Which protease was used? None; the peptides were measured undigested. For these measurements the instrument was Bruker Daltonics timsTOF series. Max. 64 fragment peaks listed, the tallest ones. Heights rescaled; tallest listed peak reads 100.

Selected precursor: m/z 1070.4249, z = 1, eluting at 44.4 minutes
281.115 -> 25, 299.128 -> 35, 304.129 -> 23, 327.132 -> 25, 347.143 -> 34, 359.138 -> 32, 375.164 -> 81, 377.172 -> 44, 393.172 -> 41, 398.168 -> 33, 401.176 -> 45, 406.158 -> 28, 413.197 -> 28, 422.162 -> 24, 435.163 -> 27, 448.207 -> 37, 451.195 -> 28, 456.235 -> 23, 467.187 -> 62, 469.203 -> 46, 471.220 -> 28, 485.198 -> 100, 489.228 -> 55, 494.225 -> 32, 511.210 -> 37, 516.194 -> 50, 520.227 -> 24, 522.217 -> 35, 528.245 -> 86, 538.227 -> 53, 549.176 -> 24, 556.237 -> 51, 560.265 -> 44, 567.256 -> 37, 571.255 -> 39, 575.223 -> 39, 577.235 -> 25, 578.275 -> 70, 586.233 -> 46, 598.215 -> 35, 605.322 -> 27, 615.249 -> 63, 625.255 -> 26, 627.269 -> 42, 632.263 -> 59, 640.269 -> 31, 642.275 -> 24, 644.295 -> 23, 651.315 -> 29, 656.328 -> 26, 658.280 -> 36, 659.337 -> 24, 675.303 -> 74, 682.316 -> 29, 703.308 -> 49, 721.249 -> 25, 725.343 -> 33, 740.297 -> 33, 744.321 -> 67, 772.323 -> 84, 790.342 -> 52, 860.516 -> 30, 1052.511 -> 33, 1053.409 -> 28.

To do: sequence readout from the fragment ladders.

Precursor: m/z 1070.4249; charge: 1+; neutral mass: 1069.418 Da.

b ions in order from the N-terminus, measured from a proton (1.007):
b2 327.132: +326.125 = tentatively Y + Y
b3 398.168: +71.036 = A
b4 485.198: +87.030 = S
b5 556.237: +71.039 = A
b6 703.308: +147.071 = F
b7 790.342: +87.034 = S
Taking water and the last b ion from MH+ leaves 262.07 = a gap, perhaps D + M(+15.99), or M + M

Combined: (326.125 Da)ASAFS(262.07 Da). These steps give only the mass of each gap.

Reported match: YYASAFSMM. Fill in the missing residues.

326.125 = YY (calculated 326.127)
262.07 = MM (calculated 262.081)
Whole peptide: calculated 1069.425 Da, measured 1069.418.

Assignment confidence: 99%
Annotated peaks:
ion	m/z
b2	327.132
internal YASA	393.172
b3	398.168
b4-H2O	467.187
b4	485.198
a5	528.245
b5-H2O	538.227
b5	556.237
y5	586.233
a6	675.303
b6	703.308
b7-H2O	772.323
b7	790.342
prec-NH3	1053.409